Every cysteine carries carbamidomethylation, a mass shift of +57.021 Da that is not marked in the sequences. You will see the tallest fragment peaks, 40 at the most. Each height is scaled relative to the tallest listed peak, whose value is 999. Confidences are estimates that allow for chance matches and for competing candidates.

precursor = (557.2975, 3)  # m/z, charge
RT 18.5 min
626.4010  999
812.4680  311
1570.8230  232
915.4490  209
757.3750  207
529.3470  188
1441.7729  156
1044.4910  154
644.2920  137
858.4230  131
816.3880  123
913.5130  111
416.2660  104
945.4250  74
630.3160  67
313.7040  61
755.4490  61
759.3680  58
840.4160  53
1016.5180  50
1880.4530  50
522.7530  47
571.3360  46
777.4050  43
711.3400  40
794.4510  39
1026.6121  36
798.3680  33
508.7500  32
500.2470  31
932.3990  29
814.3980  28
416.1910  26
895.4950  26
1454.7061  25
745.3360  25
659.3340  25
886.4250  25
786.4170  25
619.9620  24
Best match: VEGKDDITGEPLIQR - 99%
Mods: none; Mass error: +1.4 ppm; Matched intensity: 80%; Neutral mass: 1668.871 Da; Order not shown by the fragments: G3-D6, I13-R15
What each peak is:
m/z 416.2660: y3
m/z 529.3470: y4
m/z 626.4010: y5
m/z 313.7040: y5++
m/z 755.4490: y6
m/z 812.4680: y7
m/z 913.5130: y8
m/z 1026.6121: y9
m/z 1441.7729: y13
m/z 1570.8230: y14
m/z 644.2920: b6
m/z 757.3750: b7
m/z 858.4230: b8
m/z 915.4490: b9
m/z 1044.4910: b10
m/z 522.7530: b10++
m/z 794.4510: y7-H2O
m/z 895.4950: y8-H2O
m/z 777.4050: y14-NH3++
m/z 840.4160: b8-H2O

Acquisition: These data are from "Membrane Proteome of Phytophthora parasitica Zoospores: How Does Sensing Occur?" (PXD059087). The biological source of the sample is Phytophthora nicotianae. Experimental condition: material: zoospore flagella membrane fraction; time: zoospore stage; medium: V8 liquid medium, then 2% water agar for 7 days, zoospores released in water; extract: membrane-enriched (Mem-PER), SDS-PAGE gel band in-gel tryptic digest. Proteins were cut into peptides with trypsin. Spectrometer: timsTOF Pro.